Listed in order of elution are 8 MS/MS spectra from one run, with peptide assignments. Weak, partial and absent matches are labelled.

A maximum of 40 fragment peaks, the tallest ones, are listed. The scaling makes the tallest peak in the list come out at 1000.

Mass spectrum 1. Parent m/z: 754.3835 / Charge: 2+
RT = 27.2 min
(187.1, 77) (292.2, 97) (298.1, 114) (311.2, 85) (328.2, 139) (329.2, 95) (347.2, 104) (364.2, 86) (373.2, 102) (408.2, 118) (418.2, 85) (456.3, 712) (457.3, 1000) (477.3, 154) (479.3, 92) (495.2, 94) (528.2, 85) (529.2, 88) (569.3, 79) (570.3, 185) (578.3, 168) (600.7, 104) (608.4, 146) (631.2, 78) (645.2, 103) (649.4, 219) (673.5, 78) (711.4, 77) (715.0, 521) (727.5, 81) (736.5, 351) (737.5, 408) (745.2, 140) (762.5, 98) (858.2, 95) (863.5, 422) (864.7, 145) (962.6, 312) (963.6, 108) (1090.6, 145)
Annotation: [(477.3, "y5"), (578.3, "y6"), (649.4, "y7"), (762.5, "y8"), (863.5, "y9"), (962.6, "y10"), (1090.6, "y11"), (418.2, "b4"), (645.2, "b6"), (528.2, "b5-H2O"), (529.2, "b5-NH3"), (864.7, "y9 iso1"), (963.6, "y10 iso1")]
Leading candidate: NSN(+0.98)TQVTIATTGTAK, 60%; else N(+0.98)SNTQVTIATTGTAK, 35%
The site of the modification is ambiguous.

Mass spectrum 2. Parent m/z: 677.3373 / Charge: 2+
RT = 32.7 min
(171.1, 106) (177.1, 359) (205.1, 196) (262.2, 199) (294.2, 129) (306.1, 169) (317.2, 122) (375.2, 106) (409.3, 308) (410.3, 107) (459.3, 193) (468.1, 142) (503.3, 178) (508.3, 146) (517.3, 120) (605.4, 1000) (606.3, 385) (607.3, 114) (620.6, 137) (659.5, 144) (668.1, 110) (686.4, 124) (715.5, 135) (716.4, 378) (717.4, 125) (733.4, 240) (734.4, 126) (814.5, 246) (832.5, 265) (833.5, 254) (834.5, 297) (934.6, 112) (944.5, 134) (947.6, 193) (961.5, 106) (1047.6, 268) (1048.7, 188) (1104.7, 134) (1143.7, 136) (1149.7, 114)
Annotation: [(262.2, "y2"), (409.3, "y3"), (508.3, "y4"), (605.4, "y5"), (734.4, "y6"), (833.5, "y7"), (961.5, "y8"), (1149.7, "y10"), (205.1, "b2"), (306.1, "b3"), (716.4, "y6-H2O"), (944.5, "y8-NH3"), (375.2, "b4-H2O"), (503.3, "b5-H2O"), (177.1, "a2"), (410.3, "y3 iso1"), (606.3, "y5 iso1")]
Leading candidate: GFTSQVQ(+0.98)PVFDK, 85%; else GFTSQ(+0.98)VQPVFDK, 10%
The site of the modification is ambiguous.
PTMs: deamidation on Q7
Matched intensity: 53%
Cleavages seen: 9 of 11

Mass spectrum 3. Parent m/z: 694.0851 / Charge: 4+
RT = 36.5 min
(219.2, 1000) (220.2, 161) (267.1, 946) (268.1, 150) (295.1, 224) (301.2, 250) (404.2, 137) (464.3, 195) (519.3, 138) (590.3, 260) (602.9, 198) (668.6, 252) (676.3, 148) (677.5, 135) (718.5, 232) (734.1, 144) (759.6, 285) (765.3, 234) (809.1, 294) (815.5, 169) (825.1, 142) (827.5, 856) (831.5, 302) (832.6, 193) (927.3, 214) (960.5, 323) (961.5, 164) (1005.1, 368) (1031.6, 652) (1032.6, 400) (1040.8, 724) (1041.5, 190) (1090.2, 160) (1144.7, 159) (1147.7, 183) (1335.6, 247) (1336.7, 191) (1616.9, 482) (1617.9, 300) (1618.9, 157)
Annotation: [(404.2, "y3"), (519.3, "y4"), (590.3, "y5"), (718.5, "y6"), (831.5, "y7"), (960.5, "y8"), (1031.6, "y9"), (1144.7, "y10"), (1616.9, "y14"), (809.1, "y14²⁺"), (927.3, "y16²⁺"), (1005.1, "y18²⁺"), (1040.8, "y19²⁺"), (1090.2, "y20²⁺"), (295.1, "b2"), (815.5, "b15²⁺"), (464.3, "b4-NH3"), (1041.5, "b10-NH3"), (267.1, "a2"), (676.3, "b6-H2O or b13-H2O²⁺"), (765.3, "b7 or y21³⁺"), (827.5, "y23³⁺ or b23-H2O³⁺"), (832.6, "y7 iso1"), (961.5, "y8 iso1"), (1032.6, "y9 iso1"), (1617.9, "y14 iso1")]
Leading candidate: YMN(+0.98)ANVAGVHVPDEMIAELQADKEK, 50%; else YMNAN(+0.98)VAGVHVPDEMIAELQADKEK, 45%
The site of the modification is ambiguous.

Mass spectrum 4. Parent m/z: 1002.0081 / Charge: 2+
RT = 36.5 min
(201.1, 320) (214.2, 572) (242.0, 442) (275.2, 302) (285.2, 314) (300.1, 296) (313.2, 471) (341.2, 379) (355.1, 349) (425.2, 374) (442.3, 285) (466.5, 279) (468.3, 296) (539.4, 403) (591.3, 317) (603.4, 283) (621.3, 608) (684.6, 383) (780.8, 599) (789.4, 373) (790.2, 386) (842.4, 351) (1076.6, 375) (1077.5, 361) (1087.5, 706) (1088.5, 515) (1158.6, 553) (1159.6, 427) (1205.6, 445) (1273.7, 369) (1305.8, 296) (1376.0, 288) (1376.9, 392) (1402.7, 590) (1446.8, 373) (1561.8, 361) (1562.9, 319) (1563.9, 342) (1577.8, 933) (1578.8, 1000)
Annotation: [(275.2, "y3"), (621.3, "y6"), (1076.6, "y11"), (1205.6, "y12"), (1446.8, "y15"), (1561.8, "y16"), (242.0, "b2"), (313.2, "b3"), (442.3, "b4"), (425.2, "b4-NH3"), (214.2, "a2"), (285.2, "a3"), (603.4, "y12²⁺ or y6-H2O"), (1562.9, "y16 iso1")]
Leading candidate: QIAEN(+0.98)AGLEGSVIVSQMAGK, 80%

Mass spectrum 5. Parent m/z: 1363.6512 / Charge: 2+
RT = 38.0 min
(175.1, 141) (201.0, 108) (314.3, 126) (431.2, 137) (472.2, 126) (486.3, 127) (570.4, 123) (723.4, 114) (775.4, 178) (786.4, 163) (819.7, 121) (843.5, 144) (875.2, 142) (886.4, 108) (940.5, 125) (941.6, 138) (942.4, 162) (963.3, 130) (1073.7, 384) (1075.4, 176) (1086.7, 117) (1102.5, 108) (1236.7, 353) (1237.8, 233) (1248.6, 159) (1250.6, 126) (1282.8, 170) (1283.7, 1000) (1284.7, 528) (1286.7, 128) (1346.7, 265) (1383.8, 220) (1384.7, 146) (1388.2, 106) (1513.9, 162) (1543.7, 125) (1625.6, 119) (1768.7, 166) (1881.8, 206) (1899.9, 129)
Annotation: [(175.1, "y1"), (431.2, "y3"), (723.4, "y5"), (886.4, "y6"), (1383.8, "y11"), (1625.6, "y13"), (314.3, "b3"), (940.5, "y7-NH3"), (1881.8, "y16-NH3"), (1384.7, "y11 iso1")]
Leading candidate: AIEAAEAATSADIEGQLQAYYEQQR, 90%
PTMs: none
Matched intensity: 19%
Cleavages seen: 7 of 24

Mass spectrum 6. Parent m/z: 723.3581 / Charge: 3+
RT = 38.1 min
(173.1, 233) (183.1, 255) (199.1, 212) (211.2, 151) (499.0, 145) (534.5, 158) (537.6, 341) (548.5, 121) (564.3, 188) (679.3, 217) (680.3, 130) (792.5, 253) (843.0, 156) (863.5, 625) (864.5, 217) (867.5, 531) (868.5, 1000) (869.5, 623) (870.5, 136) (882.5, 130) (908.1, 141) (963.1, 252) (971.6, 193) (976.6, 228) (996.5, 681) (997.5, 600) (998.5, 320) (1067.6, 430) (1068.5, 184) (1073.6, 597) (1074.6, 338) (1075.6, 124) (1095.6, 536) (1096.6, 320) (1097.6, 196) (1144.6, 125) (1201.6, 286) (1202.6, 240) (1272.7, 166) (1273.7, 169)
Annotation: [(564.3, "y5"), (679.3, "y6"), (792.5, "y7"), (863.5, "y8"), (976.6, "y9"), (1073.6, "y10"), (537.6, "y10²⁺"), (843.0, "y15²⁺"), (971.6, "y17²⁺"), (882.5, "b7"), (996.5, "b8"), (499.0, "b8²⁺"), (1095.6, "b9"), (548.5, "b9²⁺"), (199.1, "a2"), (1074.6, "y10 iso1"), (1096.6, "b9 iso1")]
Leading candidate: ILQENFDNVPIALDTANMK + a sodium ion in place of a proton (+21.982 Da) (site open), 45%; else LLQENFDNVPIALDTANMK with a sodium ion in place of a proton (+21.982 Da) (unlocalised), 45%
Mass alone cannot separate the I and L versions.

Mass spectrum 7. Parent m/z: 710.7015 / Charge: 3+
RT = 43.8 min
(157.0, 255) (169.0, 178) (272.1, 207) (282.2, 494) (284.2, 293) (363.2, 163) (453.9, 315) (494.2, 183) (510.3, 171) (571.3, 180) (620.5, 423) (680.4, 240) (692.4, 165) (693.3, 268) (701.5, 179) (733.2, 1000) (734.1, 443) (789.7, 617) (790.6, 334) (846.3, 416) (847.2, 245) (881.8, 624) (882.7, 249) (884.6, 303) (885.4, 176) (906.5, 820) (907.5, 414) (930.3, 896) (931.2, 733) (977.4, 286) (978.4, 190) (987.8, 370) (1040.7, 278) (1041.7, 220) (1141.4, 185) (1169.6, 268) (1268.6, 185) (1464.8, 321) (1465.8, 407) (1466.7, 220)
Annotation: none
Leading candidate: not identified

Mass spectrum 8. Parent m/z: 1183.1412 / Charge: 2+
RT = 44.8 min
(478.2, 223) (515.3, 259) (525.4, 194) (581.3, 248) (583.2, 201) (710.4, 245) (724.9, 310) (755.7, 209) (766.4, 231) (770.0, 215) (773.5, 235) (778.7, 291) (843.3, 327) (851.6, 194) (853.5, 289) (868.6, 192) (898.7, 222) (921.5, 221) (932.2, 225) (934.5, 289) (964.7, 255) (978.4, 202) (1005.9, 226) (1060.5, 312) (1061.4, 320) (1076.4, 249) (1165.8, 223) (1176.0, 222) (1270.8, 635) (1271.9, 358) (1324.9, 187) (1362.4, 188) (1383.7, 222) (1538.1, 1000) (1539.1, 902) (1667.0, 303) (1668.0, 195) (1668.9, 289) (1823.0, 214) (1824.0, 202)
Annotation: [(1060.5, "y10"), (1270.8, "y12"), (1383.7, "y13"), (1538.1, "y15"), (1667.0, "y16"), (1823.0, "y18"), (525.4, "b5-H2O"), (583.2, "b6-NH3"), (515.3, "a5"), (1271.9, "y12 iso1"), (1539.1, "y15 iso1"), (1668.0, "y16 iso1"), (1824.0, "y18 iso1")]
Leading candidate: NAQTQGVEPGLPLPVVITAFADK, 90%
PTMs: none
Matched intensity: 43%
Cleavages seen: 6 of 22
Specificity: one end was not made by the enzyme

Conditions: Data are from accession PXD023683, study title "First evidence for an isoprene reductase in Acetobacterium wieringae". Recorded for this sample: organism: enrichment culture (Acetobacterium wieringae and Comamonas sp.); material: cells; medium: H2/bicarbonate minimal medium; treatment: no isoprene; time: 10 days. Proteolysis: trypsin. The instrument in this experiment was Orbitrap Fusion Lumos; ions were fragmented by HCD. Fragment masses are of low resolution, good to about 0.5 m/z.